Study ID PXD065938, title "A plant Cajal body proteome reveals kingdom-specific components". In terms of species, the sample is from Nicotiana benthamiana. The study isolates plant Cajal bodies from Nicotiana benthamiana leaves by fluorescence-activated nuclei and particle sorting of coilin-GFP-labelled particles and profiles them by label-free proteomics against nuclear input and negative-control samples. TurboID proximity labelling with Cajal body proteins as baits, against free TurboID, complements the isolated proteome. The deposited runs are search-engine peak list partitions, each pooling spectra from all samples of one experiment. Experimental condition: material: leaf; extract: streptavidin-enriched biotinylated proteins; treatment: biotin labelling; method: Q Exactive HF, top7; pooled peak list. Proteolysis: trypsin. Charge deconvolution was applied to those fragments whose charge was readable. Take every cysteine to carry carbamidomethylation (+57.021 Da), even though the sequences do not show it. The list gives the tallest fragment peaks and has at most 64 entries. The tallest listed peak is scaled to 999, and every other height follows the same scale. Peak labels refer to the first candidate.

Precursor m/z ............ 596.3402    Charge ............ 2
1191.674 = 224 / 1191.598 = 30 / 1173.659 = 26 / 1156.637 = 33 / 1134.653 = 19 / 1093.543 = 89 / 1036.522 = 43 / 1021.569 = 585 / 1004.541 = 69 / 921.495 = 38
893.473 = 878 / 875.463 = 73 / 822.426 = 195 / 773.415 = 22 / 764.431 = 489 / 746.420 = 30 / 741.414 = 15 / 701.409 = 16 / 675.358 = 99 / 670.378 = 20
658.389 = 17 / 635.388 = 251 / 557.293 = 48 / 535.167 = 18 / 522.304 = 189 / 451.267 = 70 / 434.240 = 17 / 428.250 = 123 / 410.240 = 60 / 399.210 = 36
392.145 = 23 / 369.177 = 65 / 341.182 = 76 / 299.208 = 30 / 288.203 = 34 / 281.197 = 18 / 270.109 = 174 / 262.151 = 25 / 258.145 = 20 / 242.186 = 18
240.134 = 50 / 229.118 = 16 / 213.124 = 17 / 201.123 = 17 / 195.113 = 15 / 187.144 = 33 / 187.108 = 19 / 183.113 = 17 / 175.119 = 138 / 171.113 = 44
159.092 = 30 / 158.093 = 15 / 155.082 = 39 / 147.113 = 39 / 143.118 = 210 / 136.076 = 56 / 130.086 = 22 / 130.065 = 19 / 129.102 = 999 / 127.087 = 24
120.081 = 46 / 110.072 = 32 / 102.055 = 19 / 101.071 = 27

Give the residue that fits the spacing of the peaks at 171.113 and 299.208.
Between the peaks lies a gap of 128.095, matching lysine (K), for which the residue mass is 128.095.

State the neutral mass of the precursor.
In daltons, 1190.666, from (m/z − 1.00728) × 2.

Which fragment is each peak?
102.055 immonium E, 136.076 immonium Y, 143.118 a2, 158.093 y1-NH3, 171.113 b2, 175.119 y1, 240.134 internal KE-H2O, 242.186 internal LK, 258.145 internal KE, 281.197 b3-H2O, 288.203 y2, 299.208 b3, 410.240 b4-H2O, 428.250 b4, 434.240 y3-NH3, 451.267 y3, 522.304 y4, 557.293 b5, 635.388 y5, 670.378 b6, 741.414 b7, 746.420 y6-H2O, 764.431 y6, 875.463 y7-H2O, 893.473 y7, 1004.541 y8-NH3, 1021.569 y8, 1134.653 y9, 1191.674 p

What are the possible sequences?
GLKEELAYLR
Probability correct: 99%
Next best: nothing close

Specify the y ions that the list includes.
y1, y2, y3, y4, y5, y6, y7, y8 and y9.

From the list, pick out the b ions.
b2, b3, b4, b5, b6 and b7.

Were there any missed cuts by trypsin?
1 in total, after K3.